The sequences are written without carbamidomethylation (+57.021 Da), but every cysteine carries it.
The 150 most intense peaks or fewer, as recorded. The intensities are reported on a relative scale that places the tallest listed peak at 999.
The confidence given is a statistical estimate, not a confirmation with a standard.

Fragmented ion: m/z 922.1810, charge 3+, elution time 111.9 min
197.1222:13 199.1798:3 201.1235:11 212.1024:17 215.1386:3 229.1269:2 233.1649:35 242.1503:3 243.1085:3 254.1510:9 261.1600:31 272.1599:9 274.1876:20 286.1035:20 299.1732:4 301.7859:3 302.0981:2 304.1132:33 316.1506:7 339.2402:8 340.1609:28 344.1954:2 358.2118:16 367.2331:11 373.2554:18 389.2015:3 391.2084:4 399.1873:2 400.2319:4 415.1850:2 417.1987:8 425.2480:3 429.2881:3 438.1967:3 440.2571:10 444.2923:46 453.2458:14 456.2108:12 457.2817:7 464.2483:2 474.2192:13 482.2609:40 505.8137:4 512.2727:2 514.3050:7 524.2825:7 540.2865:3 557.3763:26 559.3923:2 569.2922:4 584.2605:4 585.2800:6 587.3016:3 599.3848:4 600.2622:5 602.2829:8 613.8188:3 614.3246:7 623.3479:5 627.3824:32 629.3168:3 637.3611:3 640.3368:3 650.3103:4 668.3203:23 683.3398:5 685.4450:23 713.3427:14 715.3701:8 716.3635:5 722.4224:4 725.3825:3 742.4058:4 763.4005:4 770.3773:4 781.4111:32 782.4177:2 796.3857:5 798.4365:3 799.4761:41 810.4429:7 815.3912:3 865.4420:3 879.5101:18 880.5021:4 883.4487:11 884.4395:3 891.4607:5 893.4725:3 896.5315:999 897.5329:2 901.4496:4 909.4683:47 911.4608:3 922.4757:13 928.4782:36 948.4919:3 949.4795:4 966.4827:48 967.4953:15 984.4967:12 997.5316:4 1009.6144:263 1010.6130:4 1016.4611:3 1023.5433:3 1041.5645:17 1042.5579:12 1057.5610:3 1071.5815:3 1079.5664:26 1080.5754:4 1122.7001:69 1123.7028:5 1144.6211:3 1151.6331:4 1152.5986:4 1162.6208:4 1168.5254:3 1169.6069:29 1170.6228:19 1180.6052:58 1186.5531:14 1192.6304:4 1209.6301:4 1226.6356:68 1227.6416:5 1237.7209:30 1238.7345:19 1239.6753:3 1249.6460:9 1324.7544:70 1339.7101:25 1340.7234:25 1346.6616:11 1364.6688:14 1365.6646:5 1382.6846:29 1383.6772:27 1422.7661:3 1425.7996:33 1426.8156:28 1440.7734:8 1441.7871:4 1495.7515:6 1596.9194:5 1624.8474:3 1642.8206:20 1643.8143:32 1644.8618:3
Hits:
1. LFPVGLDGELQGLTSDILPNQIAVVR - 0.99
PTMs: none
Chemical formula: C125H206N32O38
Calculated mass: 2763.5171 Da
Precursor mass error: +1.5 ppm
Intensity explained: 75%
Protein: ER membrane protein complex subunit 1 (SMACR_01299, A0A8S8ZUR7)
Protein positions: 606-631
Species: Sordaria macrospora
What each peak is: internal PN = 212.1024; internal LT = 215.1386; a2 = 233.1649; internal LQ = 242.1503; internal NQ = 243.1085; internal PVG = 254.1510; b2 = 261.1600; internal GLT = 272.1599; y2 = 274.1876; internal TSD-H2O = 286.1035; internal LQG = 299.1732; internal DGE = 302.0981; internal TSD = 304.1132; internal SDI = 316.1506; internal PNQ = 340.1609; internal FPV = 344.1954; b3 = 358.2118; internal PVGL = 367.2331; y3 = 373.2554; internal LDGE = 415.1850; internal LTSD = 417.1987; a4 = 429.2881; y8-NH3^2 = 440.2571; y4 = 444.2923; internal LPNQ = 453.2458; b4 = 457.2817; internal PVGLD = 482.2609; b5 = 514.3050; internal PNQIA = 524.2825; y5 = 557.3763; internal PNQIAV = 623.3479; b6 = 627.3824; y6 = 685.4450; b7 = 742.4058; y7 = 799.4761; y8-NH3 = 879.5101; y8 = 896.5315; y8 13C = 897.5329; b9 = 928.4782; y9 = 1009.6144; y9 13C = 1010.6130; b10-H2O = 1023.5433; b10 = 1041.5645; y10 = 1122.7001; y10 13C = 1123.7028; b11-NH3 = 1152.5986; b11 = 1169.6069; b12-NH3 = 1209.6301; b12 = 1226.6356; b12 13C = 1227.6416; y11 = 1237.7209; y11 13C = 1238.7345; y12 = 1324.7544; b13 = 1339.7101; b13 13C = 1340.7234; b14-H2O = 1422.7661; y13 = 1425.7996; b14 = 1440.7734; b14 13C = 1441.7871; b16 = 1642.8206; b16 13C = 1643.8143

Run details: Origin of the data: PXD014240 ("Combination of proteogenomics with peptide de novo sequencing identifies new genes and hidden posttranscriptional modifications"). The biological source of the sample is Sordaria macrospora. Experimental condition: strain: R19027 (wild type); genotype: wild type; genome: PRJNA391581; material: mycelium; time: 7 days; medium: BMM liquid medium; method: trypsin digestion, pH 8. Protease used: trypsin.